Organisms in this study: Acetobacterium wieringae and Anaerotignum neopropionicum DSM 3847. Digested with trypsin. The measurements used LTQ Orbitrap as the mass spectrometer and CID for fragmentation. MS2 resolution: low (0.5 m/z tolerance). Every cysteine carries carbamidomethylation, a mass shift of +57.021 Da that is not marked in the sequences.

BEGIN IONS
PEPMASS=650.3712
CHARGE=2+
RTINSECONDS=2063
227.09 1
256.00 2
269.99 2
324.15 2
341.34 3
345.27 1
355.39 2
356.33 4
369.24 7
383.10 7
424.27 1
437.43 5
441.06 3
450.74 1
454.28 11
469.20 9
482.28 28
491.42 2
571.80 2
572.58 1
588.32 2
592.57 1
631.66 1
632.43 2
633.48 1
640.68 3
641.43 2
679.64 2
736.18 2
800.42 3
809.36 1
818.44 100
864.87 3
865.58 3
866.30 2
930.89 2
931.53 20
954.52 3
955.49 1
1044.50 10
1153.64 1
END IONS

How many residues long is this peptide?
The peptide has 12 residues.

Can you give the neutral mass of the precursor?
Subtract 1.00728 from the m/z and multiply the result by 2: 1298.728 Da.

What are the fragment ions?
818.44 y7
931.53 y8
1044.50 y9
369.24 b4
482.28 b5
866.30 b9
800.42 y7-H2O
341.34 a4
454.28 a5

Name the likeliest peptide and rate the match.
VGVLLPETGTWK (prob. 99%)

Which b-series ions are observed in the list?
b4, b5 and b9.

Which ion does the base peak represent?
m/z 818.44 is y7: the last 7 residues (PETGTWK), charge 1+.